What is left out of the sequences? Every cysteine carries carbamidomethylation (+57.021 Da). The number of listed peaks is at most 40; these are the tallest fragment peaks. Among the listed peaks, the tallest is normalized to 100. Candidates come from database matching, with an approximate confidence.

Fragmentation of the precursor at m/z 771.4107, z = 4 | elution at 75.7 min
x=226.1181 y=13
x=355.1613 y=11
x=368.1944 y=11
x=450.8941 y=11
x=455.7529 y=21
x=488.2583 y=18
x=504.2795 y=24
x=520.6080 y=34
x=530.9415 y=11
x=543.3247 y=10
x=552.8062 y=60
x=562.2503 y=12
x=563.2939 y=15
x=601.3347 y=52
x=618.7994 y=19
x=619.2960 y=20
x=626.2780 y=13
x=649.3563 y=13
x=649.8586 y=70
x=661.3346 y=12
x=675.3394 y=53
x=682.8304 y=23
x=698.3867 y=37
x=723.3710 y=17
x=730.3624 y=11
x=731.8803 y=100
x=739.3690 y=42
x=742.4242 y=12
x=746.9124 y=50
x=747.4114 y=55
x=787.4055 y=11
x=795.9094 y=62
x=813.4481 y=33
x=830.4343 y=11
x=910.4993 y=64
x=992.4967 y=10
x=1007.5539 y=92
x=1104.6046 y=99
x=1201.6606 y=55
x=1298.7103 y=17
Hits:
1. GAPAADDDKGPQQLLLPPPPPPPPAAALDGAK | 90%
PTMs: none
Formula: C139H220N36O43
Calculated monoisotopic mass: 3081.6135 Da
From protein: Forkhead box protein G1 (FOXG1, P55316)
Position in protein: 89-120
Protein's organism: Homo sapiens
Observed mass: 3081.614 Da
Order not fixed by the main ion series: G1-P3, D6-Q12, P24-K32
Assigned peaks:
* 813.4481 = y9
* 910.4993 = y10
* 455.7529 = y10 2+
* 1007.5539 = y11
* 504.2795 = y11 2+
* 1104.6046 = y12
* 552.8062 = y12 2+
* 1201.6606 = y13
* 601.3347 = y13 2+
* 1298.7103 = y14
* 649.8586 = y14 2+
* 698.3867 = y15 2+
* 746.9124 = y16 2+
* 226.1181 = b3
* 368.1944 = b5
* 562.2503 = b12 2+
* 626.2780 = b13 2+
* 682.8304 = b14 2+
* 739.3690 = b15 2+
* 795.9094 = b16 2+
* 730.3624 = b15-H2O 2+
* 787.4055 = b16-NH3 2+
* 355.1613 = internal PAAD
* 747.4114 = y16 2+ isotope

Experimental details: The sample analysed here came from Homo sapiens. Protease: trypsin. Which fragmentation method? HCD.